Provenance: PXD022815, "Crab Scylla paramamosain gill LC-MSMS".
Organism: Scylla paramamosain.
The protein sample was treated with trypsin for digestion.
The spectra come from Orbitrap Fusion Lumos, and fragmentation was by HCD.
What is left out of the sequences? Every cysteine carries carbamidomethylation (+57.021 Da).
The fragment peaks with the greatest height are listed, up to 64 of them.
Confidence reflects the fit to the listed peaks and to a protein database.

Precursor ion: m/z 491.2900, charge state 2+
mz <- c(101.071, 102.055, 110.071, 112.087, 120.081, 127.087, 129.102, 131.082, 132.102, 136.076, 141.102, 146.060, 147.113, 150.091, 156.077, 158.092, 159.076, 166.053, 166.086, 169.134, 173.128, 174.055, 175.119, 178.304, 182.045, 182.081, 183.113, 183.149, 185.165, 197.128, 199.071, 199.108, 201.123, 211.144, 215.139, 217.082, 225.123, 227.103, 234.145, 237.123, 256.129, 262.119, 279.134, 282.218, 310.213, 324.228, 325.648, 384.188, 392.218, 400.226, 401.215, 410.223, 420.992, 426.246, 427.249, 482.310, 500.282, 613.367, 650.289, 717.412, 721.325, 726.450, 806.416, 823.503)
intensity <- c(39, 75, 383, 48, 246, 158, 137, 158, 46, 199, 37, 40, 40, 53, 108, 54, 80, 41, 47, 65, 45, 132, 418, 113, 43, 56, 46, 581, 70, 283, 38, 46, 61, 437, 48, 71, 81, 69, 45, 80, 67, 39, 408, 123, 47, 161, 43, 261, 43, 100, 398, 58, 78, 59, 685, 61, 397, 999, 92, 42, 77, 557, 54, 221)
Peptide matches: {"SAPLLVPER": 0.99}
Error: -0.0 ppm
Cleavages seen: 6 of 8
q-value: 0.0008
Protein match: Calponin-homology (CH) domain-containing protein (O3P69_019218, A0AAW0SWZ8)
Protein positions: 1011-1019
Protein's organism: Scylla paramamosain
Observed mass: 980.565 Da
Residues whose order the peaks leave open: S1-A2, P7-E8
Assigned peaks: immonium E (102.055), immonium R-NH3 (112.087), a2 (131.082), y1-NH3 (158.092), b2 (159.076), y1 (175.119), b3 (256.129), LVP internal (310.213), PLL internal (324.228), y3-NH3 (384.188), y3 (401.215), y4 (500.282), y5 (613.367), y6 (726.450), y7 (823.503)